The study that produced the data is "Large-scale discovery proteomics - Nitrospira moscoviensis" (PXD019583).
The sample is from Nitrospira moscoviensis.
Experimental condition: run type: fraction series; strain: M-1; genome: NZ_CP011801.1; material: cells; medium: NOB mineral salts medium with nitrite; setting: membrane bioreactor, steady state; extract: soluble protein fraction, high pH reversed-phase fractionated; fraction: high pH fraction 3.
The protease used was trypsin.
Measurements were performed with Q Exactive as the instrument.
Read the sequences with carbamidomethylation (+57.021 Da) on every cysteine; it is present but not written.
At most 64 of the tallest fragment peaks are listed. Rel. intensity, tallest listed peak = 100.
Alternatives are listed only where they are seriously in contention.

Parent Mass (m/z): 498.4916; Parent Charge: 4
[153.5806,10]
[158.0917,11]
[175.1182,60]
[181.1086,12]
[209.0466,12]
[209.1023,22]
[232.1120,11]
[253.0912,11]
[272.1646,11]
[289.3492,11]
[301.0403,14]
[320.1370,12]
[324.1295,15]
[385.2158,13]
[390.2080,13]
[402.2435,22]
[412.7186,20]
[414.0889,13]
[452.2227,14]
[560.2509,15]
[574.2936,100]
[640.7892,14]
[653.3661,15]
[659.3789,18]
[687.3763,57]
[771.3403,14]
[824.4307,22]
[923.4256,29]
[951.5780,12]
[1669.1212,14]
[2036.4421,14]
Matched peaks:
* 175.1182 = y_1 +R
* 402.2435 = y_3 +QV
* 574.2936 = y_5 +GD
* 687.3763 = y_6 +I
* 824.4307 = y_7 +H
* 412.7186 = y_7^2+
* 771.3403 = y_13^2+
* 560.2509 = y_14^3+ +H
* 158.0917 = y_1-NH3
* 385.2158 = y_3-NH3
* 640.7892 = y_11-NH3^2+
* 181.1086 = int. AH-CO
* 209.1023 = int. AH
* 253.0912 = int. HD
* 324.1295 = int. AHD
* 452.2227 = int. KAHD
Candidate peptides:
- LKAHDEQNACHIGDQVR - good, 90%
Mods: only the fixed ones
Chemical formula: C81H131N29O28S
Mass error: -3.3 ppm
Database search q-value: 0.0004
Organism: Nitrospira moscoviensis
Measured neutral mass: 1989.937 Da
Stretches of unproven order: L1-A3, D5-C10, G13-D14, Q15-V16